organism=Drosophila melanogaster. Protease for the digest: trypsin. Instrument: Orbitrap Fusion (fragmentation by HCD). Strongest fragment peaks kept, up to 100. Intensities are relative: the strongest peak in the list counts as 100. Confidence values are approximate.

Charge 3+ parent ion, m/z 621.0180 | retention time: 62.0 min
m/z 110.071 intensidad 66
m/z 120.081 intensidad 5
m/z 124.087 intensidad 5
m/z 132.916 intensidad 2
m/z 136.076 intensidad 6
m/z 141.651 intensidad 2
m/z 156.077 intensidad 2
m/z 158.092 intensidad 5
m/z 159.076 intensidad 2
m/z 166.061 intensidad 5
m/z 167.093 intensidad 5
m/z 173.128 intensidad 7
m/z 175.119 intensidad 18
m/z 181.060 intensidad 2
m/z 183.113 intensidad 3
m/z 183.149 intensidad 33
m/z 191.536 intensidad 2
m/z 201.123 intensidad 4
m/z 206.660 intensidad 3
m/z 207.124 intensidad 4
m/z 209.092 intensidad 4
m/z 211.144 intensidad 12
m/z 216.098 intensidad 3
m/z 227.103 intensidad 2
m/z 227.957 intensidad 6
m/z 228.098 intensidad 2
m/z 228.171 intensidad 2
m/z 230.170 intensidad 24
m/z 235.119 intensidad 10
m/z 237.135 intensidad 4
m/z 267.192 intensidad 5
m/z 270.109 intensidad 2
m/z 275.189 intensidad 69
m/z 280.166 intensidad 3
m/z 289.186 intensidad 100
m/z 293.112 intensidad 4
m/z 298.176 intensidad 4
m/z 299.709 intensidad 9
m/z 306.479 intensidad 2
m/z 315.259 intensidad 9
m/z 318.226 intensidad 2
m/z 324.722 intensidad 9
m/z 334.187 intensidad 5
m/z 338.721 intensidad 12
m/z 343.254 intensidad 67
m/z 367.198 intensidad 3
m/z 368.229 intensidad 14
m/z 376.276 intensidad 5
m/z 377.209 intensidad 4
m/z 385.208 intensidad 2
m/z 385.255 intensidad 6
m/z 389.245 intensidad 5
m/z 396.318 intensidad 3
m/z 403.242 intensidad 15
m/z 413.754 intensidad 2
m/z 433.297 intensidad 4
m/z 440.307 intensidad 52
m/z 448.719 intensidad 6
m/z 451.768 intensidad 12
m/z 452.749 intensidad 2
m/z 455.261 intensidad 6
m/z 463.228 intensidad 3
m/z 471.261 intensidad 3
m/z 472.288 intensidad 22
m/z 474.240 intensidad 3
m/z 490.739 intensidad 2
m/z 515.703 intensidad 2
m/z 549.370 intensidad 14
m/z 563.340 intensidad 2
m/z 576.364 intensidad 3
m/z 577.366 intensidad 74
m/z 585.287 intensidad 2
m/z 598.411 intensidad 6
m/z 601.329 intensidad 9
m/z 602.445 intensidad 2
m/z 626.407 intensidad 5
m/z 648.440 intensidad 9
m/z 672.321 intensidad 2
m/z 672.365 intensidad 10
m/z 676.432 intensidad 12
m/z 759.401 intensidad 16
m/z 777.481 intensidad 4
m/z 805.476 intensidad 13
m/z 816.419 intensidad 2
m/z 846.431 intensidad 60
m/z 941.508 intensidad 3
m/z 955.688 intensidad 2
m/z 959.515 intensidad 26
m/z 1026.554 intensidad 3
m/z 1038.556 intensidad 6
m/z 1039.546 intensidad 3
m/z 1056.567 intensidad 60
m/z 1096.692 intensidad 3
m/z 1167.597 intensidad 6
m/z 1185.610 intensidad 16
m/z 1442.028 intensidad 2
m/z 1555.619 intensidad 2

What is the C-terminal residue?
R, that is, arginine.

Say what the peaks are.
H immonium = 110.071, y1-17 = 158.092, int SA = 159.076, int LS-28 = 173.128, y1 = 175.119, int LS-18 = 183.113, int PL-28 = 183.149, int LS = 201.123, int PH-28 = 207.124, int EP-18 = 209.092, int PL = 211.144, int EP = 227.103, intact tag = 230.170, int PH = 235.119, int HV = 237.135, int PLS-18 = 280.166, b3^2 = 289.186, int PLS = 298.176, a1 = 315.259, int PHV = 334.187, b4^2 = 338.721, b1 = 343.254, y3-17 = 368.229, int PLSS = 385.208, y3 = 385.255, b5^2 = 403.242, b2 = 440.307, b6^2 = 451.768, y4-17 = 455.261, int PHVE = 463.228, y4 = 472.288, a3 = 549.370, b3 = 577.366, int PLSSAE = 585.287, y5 = 601.329, a4 = 648.440, y6 = 672.365, b4 = 676.432, y7 = 759.401, a5 = 777.481, b5 = 805.476, y8 = 846.431, y9-18 = 941.508, y9 = 959.515, y10-18 = 1038.556, y10-17 = 1039.546, y10 = 1056.567, y11-18 = 1167.597, y11 = 1185.610

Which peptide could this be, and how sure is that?
[TMT6plex]-LPHVEPLSSAESPIR
Confidence in the match: 99%

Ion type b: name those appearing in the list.
b1, b2, b3, b4, b5 and b6.

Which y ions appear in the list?
y1, y3, y4, y5, y6, y7, y8, y9, y10 and y11.

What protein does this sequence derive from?
Short stop, isoform H (shot, A1Z9J3), residues 5145 to 5159.

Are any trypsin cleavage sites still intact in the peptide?
No missed cleavages.